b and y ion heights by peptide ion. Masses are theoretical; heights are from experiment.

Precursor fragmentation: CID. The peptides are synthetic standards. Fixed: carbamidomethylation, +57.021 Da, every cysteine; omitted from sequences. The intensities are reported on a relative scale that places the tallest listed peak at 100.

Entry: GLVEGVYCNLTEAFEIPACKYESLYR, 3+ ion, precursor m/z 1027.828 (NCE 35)
399.224 2 b4
456.245 1 b5
538.298 1 y4
555.314 4 b6
595.287 1 y9++
643.814 16 y10++
700.356 4 y11++
718.377 3 b7
764.877 2 y12++
830.404 2 y6
838.411 4 y13++
873.930 7 y14++
878.408 3 b8
938.451 23 y15++
958.499 1 y7
988.975 9 y16++
992.451 5 b9
1045.517 2 y17++
1102.538 17 y18++
1105.535 1 b10
1182.554 31 y19++
1189.567 2 y9
1264.085 100 y20++
1272.593 2 b22++
1286.620 5 y10
1313.620 15 y21++
1316.109 2 b23++
1335.625 2 b12
1342.130 43 y22++
1399.704 3 y11
1406.662 20 b13
1454.183 2 b25++
1456.186 2 y24++
1795.857 3 b16

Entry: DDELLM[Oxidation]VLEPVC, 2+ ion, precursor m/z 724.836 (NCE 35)
278.117 11 y2
360.104 3 b3
375.170 81 y3
473.188 7 b4
504.212 58 y4
586.272 20 b5
617.296 22 y5
716.365 30 y6
733.307 18 b6
832.376 26 b7
863.400 31 y7
945.460 90 b8
976.484 9 y8
1074.502 100 b9
1089.568 2 y9
1270.624 18 b11

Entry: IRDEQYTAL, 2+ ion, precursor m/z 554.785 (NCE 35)
203.139 12 y2
270.192 1 b2
304.187 5 y3
453.719 14 b7++
467.250 14 y4
489.238 100 b8++
514.262 4 b4
642.321 12 b5
805.384 18 b6
906.432 34 b7
977.469 25 b8

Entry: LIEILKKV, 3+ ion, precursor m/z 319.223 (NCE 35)
227.175 8 b2
244.184 1 y4++
300.726 4 y5++
356.218 46 b3
365.247 57 y6++
374.276 2 y3
421.789 100 y7++
487.360 2 y4
600.444 3 y5

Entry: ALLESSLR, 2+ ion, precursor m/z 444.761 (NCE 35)
175.119 2 y1
185.128 41 b2
288.203 3 y2
298.213 22 b3
352.701 51 y6++
375.235 10 y3
409.243 8 y7++
427.255 28 b4
462.267 32 y4
514.287 5 b5
591.310 52 y5
601.319 2 b6
704.394 100 y6
714.403 1 b7

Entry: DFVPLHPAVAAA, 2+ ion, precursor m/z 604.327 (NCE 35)
232.129 2 y3
263.103 30 b2
362.171 27 b3
423.745 7 y9++
473.279 12 y10++
499.287 3 y6
524.285 5 b10++
559.803 37 b11++
572.308 3 b5
636.346 3 y7
709.367 3 b6
846.483 100 y9
877.457 1 b8
945.552 6 y10
976.525 8 b9
1047.562 8 b10

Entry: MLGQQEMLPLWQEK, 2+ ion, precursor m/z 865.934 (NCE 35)
404.214 5 y3
430.212 1 b4
457.261 2 y7++
558.270 4 b5
590.293 7 y4
651.332 3 y10++
687.313 9 b6
703.377 3 y5
715.361 2 y11++
743.872 9 y12++
800.430 100 y6
818.354 12 b7
913.514 26 y7
931.438 30 b8
1028.490 2 b9
1044.555 19 y8
1141.574 5 b10
1173.597 15 y9
1301.656 12 y10
1327.654 11 b11
1455.712 4 b12
1486.736 4 y12
1584.755 2 b13